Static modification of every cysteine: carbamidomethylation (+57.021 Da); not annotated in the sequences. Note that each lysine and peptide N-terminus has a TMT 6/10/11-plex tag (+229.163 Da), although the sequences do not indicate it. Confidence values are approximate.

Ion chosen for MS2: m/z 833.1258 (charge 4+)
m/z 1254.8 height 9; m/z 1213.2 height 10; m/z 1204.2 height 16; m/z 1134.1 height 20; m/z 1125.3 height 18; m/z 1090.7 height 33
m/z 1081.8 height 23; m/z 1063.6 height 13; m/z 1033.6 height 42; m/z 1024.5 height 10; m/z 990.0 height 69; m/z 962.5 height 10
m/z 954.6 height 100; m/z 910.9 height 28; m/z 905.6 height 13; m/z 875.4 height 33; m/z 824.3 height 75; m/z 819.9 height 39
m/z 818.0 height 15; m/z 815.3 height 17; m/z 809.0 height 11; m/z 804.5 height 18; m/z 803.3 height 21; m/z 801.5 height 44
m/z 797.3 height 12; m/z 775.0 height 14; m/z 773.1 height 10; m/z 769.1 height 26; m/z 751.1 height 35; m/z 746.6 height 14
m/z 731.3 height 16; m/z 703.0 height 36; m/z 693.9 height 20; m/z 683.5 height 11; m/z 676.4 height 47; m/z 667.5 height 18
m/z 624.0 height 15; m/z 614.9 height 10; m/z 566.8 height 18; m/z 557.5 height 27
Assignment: DVLSCTGTSNSASANSSGGSCPSSHSSLTER, high, 99%
Modified residues: only the fixed ones
Calculated monoisotopic mass: 3328.4735 Da
Error: +0.2 ppm
Matched intensity: 46%
Backbone bonds with an ion: 13 of 30
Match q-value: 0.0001
Protein: Nuclear receptor coactivator 1 (NCOA1, Q15788)
Order not fixed by the main ion series: D1-L3, S4-T6, N15-S16, G19-R31
Peaks accounted for:
954.6 → y19^2
990.0 → y20^2
1033.6 → y21^2
703.0 → y13^2
1090.7 → y22^2
875.4 → y17^2
910.9 → y18^2
557.5 → b3
1134.1 → y23^2
731.3 → y14^2
775.0 → y15^2
905.6 → b6
1063.6 → b8
962.5 → b7
1213.2 → y25^2

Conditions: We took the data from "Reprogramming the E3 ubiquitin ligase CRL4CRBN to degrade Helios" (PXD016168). Sample from Homo sapiens. Conditions of this sample: run type: fraction series; strain: Jurkat; material: cells; health: T-cell acute lymphoblastic leukemia cell line; time: 4 hours; tmt channels: vehicle (DMSO) x3, ALV1 1 µM, ALV2 1 µM; fraction: 19. Proteolytic enzyme: trypsin. Fragmentation was carried out by CID, with Orbitrap Fusion Lumos as the instrument. Expect fragment mass errors of up to 0.5 m/z.